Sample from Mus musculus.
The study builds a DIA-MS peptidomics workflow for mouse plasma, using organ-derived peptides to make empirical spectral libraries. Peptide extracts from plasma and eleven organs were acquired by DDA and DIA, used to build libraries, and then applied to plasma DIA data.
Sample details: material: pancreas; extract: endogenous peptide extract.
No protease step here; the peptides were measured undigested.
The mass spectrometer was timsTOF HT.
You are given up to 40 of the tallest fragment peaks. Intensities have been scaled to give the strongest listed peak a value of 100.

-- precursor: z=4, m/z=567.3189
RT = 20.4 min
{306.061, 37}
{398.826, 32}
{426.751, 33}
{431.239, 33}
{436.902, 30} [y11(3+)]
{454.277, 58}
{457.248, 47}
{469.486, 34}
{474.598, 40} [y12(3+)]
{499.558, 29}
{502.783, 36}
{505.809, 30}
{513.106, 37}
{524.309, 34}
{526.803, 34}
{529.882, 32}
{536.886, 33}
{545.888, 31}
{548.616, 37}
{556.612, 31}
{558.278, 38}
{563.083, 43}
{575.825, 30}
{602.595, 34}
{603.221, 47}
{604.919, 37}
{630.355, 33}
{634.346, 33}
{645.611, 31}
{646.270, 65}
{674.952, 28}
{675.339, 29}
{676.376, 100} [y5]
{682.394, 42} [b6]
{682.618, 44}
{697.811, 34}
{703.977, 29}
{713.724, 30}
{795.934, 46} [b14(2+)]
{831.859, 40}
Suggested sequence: QNVRALYIKSTMGKPQRLY (weak)
Measured neutral mass: 2265.246 Da